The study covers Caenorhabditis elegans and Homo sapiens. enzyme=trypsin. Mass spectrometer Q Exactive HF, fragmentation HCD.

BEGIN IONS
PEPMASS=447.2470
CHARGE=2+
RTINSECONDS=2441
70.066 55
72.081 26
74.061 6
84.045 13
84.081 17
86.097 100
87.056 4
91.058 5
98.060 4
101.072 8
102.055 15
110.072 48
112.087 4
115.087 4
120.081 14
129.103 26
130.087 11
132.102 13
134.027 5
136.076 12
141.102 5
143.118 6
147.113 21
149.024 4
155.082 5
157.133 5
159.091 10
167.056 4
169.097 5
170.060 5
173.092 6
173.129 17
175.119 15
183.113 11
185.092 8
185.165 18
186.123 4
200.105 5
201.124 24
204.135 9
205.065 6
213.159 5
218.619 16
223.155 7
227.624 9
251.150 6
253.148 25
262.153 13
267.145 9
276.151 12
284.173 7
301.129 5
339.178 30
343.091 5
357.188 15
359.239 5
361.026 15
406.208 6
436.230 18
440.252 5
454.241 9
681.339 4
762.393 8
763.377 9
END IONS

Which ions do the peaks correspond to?
132.102,y_1 +L
440.252,y_4 +PPN
357.188,b_3 +EAR
454.241,b_4 +P
227.624,b_4++
276.151,b_5++ +P
762.393,b_7 +PN
339.178,b_3-H2O
436.230,b_4-H2O
218.619,b_4-H2O++
267.145,b_5-H2O++
102.055,a_1
173.092,a_2
406.208,int PPPN
70.066,P immonium
84.045,E-H2O immonium
86.097,L/I immonium
87.056,N immonium
112.087,R-NH3 immonium

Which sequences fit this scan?
EARPPPNL - 90%

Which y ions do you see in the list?
y1 and y4.

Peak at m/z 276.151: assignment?
The identity of the m/z 276.151 peak is b_5++: the first 5 residues (EARPP), charge 2+.